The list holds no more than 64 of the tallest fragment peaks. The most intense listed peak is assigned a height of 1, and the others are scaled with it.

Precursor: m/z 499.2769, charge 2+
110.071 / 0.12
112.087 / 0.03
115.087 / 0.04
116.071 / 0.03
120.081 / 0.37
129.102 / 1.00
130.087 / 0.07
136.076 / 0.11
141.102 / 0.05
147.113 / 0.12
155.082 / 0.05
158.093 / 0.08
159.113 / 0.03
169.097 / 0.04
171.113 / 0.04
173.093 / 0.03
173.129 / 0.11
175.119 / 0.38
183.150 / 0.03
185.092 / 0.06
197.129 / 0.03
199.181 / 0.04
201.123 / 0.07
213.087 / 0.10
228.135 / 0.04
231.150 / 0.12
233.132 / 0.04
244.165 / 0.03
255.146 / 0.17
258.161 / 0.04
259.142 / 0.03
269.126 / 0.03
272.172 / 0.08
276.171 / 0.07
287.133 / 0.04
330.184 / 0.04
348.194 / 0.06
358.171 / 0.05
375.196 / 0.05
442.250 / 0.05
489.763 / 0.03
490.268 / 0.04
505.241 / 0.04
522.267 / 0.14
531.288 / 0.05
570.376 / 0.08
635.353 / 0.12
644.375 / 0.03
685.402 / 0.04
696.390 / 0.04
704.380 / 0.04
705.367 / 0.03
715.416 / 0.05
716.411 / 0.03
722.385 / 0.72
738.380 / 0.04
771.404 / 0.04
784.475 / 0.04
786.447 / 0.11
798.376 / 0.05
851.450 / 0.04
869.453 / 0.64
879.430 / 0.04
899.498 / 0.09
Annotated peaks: 112.087 immonium R-NH3, 120.081 immonium F, 158.093 y1-NH3, 173.129 int(SL-CO), 175.119 y1, 201.123 int(SL), 258.161 b2-H2O, 259.142 b2-NH3, 276.171 b2, 287.133 y2-NH3, 330.184 int(FSL-H2O), 348.194 int(FSL), 358.171 y3-NH3, 375.196 y3, 490.268 p-H2O 2+, 505.241 y4-NH3, 522.267 y4, 635.353 y5, 704.380 y6-H2O, 722.385 y6, 869.453 y7
Possible identities:
#1 KFSLFAER (confidence 99%)
Mods: none
Formula: C47H72N12O12
Monoisotopic mass: 996.5393 Da
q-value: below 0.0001
Source protein: Integrin alpha-6 (ITGA6, P23229)
Organism: Homo sapiens
Measured neutral mass: 996.539 Da
Stretches of unproven order: A6-E7

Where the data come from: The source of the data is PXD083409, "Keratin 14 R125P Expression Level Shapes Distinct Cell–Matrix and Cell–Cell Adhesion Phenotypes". The material is from Homo sapiens. Sample conditions: material: integrin adhesion complexes from keratinocytes; time: 72 h culture; extract: DTBP-crosslinked integrin adhesion complex isolation, in-gel trypsin digestion. Digested with trypsin. Data were collected on Q Exactive HF.